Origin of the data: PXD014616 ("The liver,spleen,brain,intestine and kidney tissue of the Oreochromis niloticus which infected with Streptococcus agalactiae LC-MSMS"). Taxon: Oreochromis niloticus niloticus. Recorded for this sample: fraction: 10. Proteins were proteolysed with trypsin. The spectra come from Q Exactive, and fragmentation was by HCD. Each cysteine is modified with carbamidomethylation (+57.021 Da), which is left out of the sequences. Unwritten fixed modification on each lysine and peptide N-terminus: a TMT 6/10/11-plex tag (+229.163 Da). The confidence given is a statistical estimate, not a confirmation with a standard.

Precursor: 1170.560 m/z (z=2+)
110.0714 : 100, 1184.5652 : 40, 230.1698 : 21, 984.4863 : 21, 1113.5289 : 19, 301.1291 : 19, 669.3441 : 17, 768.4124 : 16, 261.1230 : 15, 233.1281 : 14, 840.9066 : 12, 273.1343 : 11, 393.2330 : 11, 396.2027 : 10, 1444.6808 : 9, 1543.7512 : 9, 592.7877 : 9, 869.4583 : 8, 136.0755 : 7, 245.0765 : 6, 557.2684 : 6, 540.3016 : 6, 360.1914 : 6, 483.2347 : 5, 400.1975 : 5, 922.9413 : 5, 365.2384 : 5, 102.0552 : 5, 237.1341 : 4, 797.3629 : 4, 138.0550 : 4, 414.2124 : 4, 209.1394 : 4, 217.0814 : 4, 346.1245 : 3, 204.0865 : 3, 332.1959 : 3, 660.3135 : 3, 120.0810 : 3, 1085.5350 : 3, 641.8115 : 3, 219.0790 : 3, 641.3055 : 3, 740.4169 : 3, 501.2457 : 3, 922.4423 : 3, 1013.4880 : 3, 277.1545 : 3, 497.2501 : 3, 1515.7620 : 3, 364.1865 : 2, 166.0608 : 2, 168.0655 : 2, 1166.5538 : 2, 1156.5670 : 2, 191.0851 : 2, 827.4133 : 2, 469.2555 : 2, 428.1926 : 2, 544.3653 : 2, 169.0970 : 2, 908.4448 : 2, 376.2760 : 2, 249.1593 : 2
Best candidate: YFEVTDEAPYVHYLSMF [99%]
Modifications: only the fixed ones; Elemental formula: C109[13C]4H155N20[15N]O31S; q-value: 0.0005; Source protein: Coronin (CORO1A, A0A669B4B6); Location: 328-344; Protein's organism: Oreochromis niloticus; Peptide ends: one end was not made by the enzyme
Explained peaks: 110.0714 immonium H, 1184.5652 b(8), 230.1698 whole tag, 984.4863 b(6), 1113.5289 b(7), 301.1291 internal-HY, 669.3441 b(3), 768.4124 b(4), 261.1230 internal-PY, 233.1281 internal-PY-CO, 840.9066 b(12)++, 273.1343 internal-HY-CO, 393.2330 b(1), 1444.6808 b(10), 1543.7512 b(11), 869.4583 b(5), 136.0755 immonium Y, 245.0765 internal-DE, 540.3016 b(2), 360.1914 internal-PYV, 400.1975 internal-YVH, 922.9413 b(13)++ M+1, 365.2384 a(1), 102.0552 immonium E, 237.1341 internal-VH, 797.3629 y(6), 414.2124 internal-HYL, 209.1394 internal-VH-CO, 217.0814 internal-TD, 346.1245 internal-TDE, 660.3135 internal-PYVHY, 120.0810 immonium F, 1085.5350 a(7), 219.0790 internal-SM, 740.4169 a(4), 501.2457 internal-HYLS, 922.4423 b(13)++, 1013.4880 b(15)-H2O++, 277.1545 internal-YL, 497.2501 internal-PYVH, 1515.7620 a(11), 364.1865 internal-YLS, 1166.5538 b(8)-H2O, 1156.5670 a(8), 191.0851 internal-SM-CO, 169.0970 internal-AP, 249.1593 internal-YL-CO